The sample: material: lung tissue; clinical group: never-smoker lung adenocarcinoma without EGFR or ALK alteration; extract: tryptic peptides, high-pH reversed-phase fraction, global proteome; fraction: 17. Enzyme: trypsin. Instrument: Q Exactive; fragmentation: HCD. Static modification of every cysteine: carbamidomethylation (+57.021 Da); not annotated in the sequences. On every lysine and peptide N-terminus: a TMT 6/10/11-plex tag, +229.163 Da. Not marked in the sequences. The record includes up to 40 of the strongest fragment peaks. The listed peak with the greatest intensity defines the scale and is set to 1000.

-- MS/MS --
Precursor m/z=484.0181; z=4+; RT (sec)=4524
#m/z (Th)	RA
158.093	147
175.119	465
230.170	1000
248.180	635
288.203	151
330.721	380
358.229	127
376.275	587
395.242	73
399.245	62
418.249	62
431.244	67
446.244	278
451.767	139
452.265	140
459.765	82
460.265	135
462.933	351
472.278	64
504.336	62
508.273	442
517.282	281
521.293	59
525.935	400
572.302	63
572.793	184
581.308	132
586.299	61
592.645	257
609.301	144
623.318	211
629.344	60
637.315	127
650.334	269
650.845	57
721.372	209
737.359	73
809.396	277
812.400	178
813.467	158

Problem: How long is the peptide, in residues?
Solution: 12 residues.

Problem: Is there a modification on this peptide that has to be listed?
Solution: Yes, this peptide carries deamidation on Q9.

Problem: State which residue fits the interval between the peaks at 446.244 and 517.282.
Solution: gap=71.038; residue=alanine (A); residue mass=71.037

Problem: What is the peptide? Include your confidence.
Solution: SEAVRQDEQ[Deamidated]QRK, probability 95%

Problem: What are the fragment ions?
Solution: cleaved tag at 230.17, y1 at 376.28, b7 2+ at 508.27, y3 2+ at 330.72, b3 at 517.28, b2 at 446.24, b8 2+ at 572.79, y7 2+ at 581.31, b9 2+ at 637.32, y5 2+ at 459.77, y4 2+ at 395.24, y7-H2O 2+ at 572.30, a2 at 418.25, y8-NH3 2+ at 650.85

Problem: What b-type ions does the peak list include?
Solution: b2, b3, b7, b8 and b9.

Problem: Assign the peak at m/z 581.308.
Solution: Peak at m/z 581.308, assigned y7 2+: the last 7 residues (QDEQQRK), charge 2+.